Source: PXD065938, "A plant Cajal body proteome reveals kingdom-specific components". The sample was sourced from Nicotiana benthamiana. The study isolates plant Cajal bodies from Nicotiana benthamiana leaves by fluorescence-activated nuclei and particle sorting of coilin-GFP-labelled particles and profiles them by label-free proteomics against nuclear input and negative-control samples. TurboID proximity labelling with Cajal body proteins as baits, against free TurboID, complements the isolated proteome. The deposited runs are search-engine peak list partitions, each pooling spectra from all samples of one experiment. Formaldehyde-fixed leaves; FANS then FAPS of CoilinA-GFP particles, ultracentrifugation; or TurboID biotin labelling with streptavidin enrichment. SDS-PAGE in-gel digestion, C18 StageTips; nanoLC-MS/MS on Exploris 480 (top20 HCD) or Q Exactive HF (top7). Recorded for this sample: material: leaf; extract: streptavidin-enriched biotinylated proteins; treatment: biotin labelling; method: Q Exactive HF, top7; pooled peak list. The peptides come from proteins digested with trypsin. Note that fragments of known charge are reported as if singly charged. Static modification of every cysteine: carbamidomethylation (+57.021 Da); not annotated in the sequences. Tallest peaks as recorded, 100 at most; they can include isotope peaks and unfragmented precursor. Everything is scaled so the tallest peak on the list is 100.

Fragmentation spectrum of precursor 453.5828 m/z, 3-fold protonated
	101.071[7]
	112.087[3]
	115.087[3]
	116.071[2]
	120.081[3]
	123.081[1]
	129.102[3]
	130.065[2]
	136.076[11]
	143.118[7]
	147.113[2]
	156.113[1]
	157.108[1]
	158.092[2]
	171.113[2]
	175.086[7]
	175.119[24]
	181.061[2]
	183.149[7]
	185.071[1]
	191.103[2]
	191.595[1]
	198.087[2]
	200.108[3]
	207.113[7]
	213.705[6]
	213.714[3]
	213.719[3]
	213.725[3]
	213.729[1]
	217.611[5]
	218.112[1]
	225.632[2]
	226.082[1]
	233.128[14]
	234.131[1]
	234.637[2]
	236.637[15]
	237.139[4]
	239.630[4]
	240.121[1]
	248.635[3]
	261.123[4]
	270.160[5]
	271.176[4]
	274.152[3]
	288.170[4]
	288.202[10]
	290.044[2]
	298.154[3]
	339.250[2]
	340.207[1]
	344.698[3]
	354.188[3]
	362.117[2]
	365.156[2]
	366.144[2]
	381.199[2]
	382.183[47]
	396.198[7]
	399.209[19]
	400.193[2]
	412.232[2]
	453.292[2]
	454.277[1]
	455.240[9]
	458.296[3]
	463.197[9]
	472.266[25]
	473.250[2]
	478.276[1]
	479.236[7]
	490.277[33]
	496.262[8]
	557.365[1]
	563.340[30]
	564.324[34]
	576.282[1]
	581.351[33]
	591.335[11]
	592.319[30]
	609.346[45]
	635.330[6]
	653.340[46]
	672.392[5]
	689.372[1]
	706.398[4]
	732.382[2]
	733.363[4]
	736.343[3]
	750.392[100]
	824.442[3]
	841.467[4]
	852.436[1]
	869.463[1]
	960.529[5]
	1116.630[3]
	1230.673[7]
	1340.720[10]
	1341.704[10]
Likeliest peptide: QNRPIPYW[Oxidation]IR
Probability correct: 0.90
Share of listed intensity explained: 69% | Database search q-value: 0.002 | Measured neutral mass: 1357.727 Da | Order not fixed by the main ion series: none
Ion assignments: 101.071: a1 | 112.087: R-NH3 immonium | 136.076: Y immonium | 157.108: y1-H2O | 158.092: y1-NH3 | 175.119: y1 | 191.103: b3-H2O++ | 191.595: b3-NH3++ | 200.108: b3++ | 226.082: b2-NH3 | 233.128: internal-PY-CO | 234.131: internal-PY-CO M+1 | 239.630: b4-H2O++ | 240.121: b4-NH3++ | 248.635: b4++ | 261.123: internal-PY | 271.176: y2-NH3 | 288.202: y2 | 344.698: b6-H2O++ | 366.144: internal-YW[Oxidation] | 381.199: b3-H2O | 382.183: b3-NH3 | 399.209: b3 | 463.197: internal-PYW[Oxidation] | 472.266: y3-H2O | 473.250: y3-NH3 | 479.236: b4-NH3 | 490.277: y3 | 496.262: b4 | 576.282: internal-IPYW[Oxidation] | 581.351: a5 | 591.335: b5-H2O | 592.319: b5-NH3 | 609.346: b5 | 635.330: y4-H2O | 653.340: y4 | 689.372: b6-NH3 | 706.398: b6 | 733.363: y5-NH3 | 750.392: y5 | 841.467: a7 | 852.436: b7-NH3 | 869.463: b7 | 960.529: y7 | 1116.630: y8 | 1230.673: y9